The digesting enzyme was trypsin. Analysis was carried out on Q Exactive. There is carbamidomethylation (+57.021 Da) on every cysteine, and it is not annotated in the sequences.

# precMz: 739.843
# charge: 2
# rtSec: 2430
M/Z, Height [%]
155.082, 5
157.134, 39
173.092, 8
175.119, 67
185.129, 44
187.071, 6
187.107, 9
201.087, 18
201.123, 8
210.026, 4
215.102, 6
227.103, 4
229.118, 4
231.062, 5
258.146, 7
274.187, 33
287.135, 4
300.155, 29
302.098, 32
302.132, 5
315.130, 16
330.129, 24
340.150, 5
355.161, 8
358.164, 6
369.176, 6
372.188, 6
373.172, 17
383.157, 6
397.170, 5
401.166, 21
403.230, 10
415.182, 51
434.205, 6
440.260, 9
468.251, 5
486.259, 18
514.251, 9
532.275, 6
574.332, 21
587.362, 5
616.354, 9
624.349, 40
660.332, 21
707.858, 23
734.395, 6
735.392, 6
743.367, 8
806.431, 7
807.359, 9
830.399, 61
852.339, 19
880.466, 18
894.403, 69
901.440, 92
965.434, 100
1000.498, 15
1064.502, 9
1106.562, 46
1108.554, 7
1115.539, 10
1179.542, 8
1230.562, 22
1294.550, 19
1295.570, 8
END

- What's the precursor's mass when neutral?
  1477.671 Da, the result of (m/z minus 1.00728) times 2.

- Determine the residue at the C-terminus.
  It is arginine (R).

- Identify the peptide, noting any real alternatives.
  LADDVASM[+15.9949]QEEVR - 99%

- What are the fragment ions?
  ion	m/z
a2	157.134
y1	175.119
b2	185.129
internal AD	187.071
internal DV-CO	187.107
internal EV-CO	201.123
internal DV	215.102
internal EV	229.118
internal DD	231.062
internal VAS	258.146
y2	274.187
b3	300.155
internal ADD	302.098
internal DDV	330.129
internal DVAS	373.172
b4-H2O	397.170
internal ADDV	401.166
y3	403.230
b4	415.182
a5	486.259
b5	514.251
y4	532.275
y5	660.332
y6-CH4SO	743.367
y6	807.359
y7-CH4SO	830.399
y7	894.403
y8-CH4SO	901.440
y8	965.434
y9	1064.502
y10-CH4SO	1115.539
y10	1179.542
y11-CH4SO	1230.562
y11	1294.550

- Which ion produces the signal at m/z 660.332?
  The peak at m/z 660.332 comes from y5, that is, the last 5 residues (QEEVR), charge 1+.